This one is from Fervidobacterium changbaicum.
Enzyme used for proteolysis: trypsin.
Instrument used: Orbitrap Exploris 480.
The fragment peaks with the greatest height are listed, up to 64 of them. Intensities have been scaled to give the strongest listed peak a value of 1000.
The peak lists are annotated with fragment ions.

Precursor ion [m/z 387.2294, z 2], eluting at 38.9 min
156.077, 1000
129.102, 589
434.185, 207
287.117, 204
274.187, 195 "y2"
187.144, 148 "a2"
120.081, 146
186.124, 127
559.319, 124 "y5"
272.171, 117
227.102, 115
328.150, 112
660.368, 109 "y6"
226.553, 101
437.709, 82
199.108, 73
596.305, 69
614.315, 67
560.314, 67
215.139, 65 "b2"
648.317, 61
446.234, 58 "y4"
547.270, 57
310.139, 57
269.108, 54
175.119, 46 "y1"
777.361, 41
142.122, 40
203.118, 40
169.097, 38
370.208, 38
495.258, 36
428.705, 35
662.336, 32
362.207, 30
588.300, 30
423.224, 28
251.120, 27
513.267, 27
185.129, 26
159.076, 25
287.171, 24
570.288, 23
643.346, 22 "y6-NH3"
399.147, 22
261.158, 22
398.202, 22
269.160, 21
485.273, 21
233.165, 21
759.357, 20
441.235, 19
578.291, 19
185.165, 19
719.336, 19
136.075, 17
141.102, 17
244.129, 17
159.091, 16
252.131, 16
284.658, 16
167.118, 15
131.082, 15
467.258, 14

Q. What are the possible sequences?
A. ITIGDVR - 95%

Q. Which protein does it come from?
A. L-glutamate gamma-semialdehyde dehydrogenase (pruA, A0ABX5QSU3), residues 355 to 361.

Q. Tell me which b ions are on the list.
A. b2.